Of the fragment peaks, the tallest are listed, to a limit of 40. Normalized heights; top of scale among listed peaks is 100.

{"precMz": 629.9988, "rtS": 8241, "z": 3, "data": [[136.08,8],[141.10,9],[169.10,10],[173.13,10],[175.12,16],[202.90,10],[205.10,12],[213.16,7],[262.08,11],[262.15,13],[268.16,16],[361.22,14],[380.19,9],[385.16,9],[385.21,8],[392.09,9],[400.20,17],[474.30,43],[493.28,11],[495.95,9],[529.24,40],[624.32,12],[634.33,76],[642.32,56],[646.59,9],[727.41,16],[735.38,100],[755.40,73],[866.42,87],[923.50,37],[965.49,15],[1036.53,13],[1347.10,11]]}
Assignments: 136.08 -> immonium Y, 141.10 -> internal PA-28, 169.10 -> internal PA, 175.12 -> y1, 213.16 -> internal IV, 262.08 -> internal TC[Carbamidomethyl], 262.15 -> y2, 268.16 -> internal PAV, 361.22 -> y3, 380.19 -> internal HEL, 400.20 -> b3, 474.30 -> y4, 529.24 -> b4, 624.32 -> prec-17^3, 634.33 -> y5, 642.32 -> b5, 727.41 -> a6, 735.38 -> y6, 755.40 -> b6, 866.42 -> y7, 923.50 -> b8, 965.49 -> y8, 1036.53 -> y9
Candidate peptides:
* YVHELIPAVMTC[Carbamidomethyl]IVSR (0.99)
Molecular formula: C84H138N22O23S2 | Calculated mass: 1886.9747 Da | Mass error: -0.0 ppm | Explained intensity: 88% | Backbone bonds with an ion: 13 of 15 | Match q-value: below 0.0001 | From protein: Transcription initiation factor TFIID subunit 6 (Taf6, Q62311) | Organism: Mus musculus | Measured neutral mass: 1886.975 Da

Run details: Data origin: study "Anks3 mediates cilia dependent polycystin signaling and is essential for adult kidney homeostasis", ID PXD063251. The specimen is from Mus musculus. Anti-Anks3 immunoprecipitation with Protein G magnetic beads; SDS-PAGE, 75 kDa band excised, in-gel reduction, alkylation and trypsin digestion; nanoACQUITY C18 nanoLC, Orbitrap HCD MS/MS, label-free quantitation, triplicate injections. Sample conditions: strain: Pkd1 flox/flox; Pax8rtTA; TetOCre; material: primary kidney cell culture; extract: anti-Anks3 immunoprecipitate, 75 kDa gel band. Digestion enzyme: trypsin. The mass spectrometer used for acquisition was Q Exactive Plus.